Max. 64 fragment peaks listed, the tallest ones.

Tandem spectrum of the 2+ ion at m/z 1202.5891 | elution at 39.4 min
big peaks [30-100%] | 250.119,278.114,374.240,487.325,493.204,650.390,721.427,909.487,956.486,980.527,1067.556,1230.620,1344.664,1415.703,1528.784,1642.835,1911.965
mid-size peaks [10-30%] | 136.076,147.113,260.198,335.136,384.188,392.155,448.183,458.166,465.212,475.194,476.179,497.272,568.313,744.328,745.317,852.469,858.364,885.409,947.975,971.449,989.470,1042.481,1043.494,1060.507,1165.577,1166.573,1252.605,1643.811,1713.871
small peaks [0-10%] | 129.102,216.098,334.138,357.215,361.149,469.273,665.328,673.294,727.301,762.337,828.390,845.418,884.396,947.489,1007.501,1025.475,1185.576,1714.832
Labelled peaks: y1 = 147.113 | y2 = 260.198 | y3 = 374.240 | y4 = 487.325 | y5 = 650.390 | y6 = 721.427 | y7 = 852.469 | y8 = 909.487 | y9 = 980.527 | y10 = 1067.556 | y11 = 1230.620 | y12 = 1344.664 | y13 = 1415.703 | y14 = 1528.784 | y15 = 1642.835 | y16 = 1713.871 | y18 = 1911.965 | y18^2 = 956.486 | b2 = 278.114 | b3 = 335.136 | b4 = 392.155 | b5 = 493.204 | b8 = 762.337 | b10 = 989.470 | b11 = 1060.507 | y1-18 = 129.102 | y3-17 = 357.215 | y18-18^2 = 947.489 | y18-17^2 = 947.975 | b5-18 = 475.194 | b5-17 = 476.179 | b7-18 = 673.294 | b8-18 = 744.328 | b8-17 = 745.317 | a2 = 250.119 | a5 = 465.212 | int GGT = 216.098 | int PTAN = 384.188 | int PTANL = 497.272 | int PTANLA = 568.313 | immonium Y = 136.076
Suggested sequence: NYGGTPTANLANYSAGMAYLNLK - confident
Modifications: none | Share of listed intensity explained: 82% | Cleavages seen: 20 of 22 | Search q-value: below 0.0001 | Protein: Tetratricopeptide TPR_2 repeat-containing protein (Celly_0260, F0RH57) | Precursor neutral mass: 2403.164 Da

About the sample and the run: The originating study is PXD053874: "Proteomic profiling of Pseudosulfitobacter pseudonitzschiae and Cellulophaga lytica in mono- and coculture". Species in the dataset: Cellulophaga lytica and Pseudosulfitobacter pseudonitzschiae. The sample: material: cells from agar colonies; medium: RMAR agar (1.2% agar). The digest was prepared with trypsin. Note that the data were acquired on Orbitrap Exploris 480 with HCD fragmentation.